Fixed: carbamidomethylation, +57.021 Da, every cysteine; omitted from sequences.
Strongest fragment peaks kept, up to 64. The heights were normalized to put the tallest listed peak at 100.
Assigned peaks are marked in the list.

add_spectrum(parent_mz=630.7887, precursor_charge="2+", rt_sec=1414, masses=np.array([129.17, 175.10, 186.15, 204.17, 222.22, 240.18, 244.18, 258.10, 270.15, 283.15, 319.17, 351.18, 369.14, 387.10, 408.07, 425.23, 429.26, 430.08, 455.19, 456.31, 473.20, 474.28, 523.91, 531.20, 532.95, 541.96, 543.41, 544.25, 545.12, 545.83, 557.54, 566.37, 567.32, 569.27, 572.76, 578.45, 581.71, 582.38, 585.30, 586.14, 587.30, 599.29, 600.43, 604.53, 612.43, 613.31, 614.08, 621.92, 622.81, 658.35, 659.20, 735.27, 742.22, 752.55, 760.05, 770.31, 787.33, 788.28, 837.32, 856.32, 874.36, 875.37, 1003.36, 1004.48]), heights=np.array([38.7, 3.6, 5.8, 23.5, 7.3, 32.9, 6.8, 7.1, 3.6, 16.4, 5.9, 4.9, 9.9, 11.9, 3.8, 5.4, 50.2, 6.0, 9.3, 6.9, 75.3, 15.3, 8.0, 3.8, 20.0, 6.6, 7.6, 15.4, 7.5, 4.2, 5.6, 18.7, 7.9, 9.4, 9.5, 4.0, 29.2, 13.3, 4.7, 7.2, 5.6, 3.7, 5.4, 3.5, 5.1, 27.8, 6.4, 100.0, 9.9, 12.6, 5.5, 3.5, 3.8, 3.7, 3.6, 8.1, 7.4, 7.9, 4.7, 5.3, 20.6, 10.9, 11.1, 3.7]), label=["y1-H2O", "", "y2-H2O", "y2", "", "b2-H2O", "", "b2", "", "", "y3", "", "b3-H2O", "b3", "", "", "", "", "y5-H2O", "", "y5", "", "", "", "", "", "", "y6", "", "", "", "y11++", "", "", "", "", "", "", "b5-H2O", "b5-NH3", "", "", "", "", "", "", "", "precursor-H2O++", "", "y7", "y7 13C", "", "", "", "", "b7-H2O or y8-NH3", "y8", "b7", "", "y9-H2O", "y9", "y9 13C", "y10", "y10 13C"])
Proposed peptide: EKESENAPGDGK 99%
Modified residues: none | Formula: C50H81N15O23 | Monoisotopic mass: 1259.5630 Da | Share of listed intensity explained: 57% | Bond coverage: 9 of 11 | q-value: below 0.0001 | Residues whose order the peaks leave open: P8-G9, G11-K12

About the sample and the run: Protein cleavage by trypsin. Fragmentation mode: HCD. Fragments were measured at unit resolution, so match them within 0.5 m/z.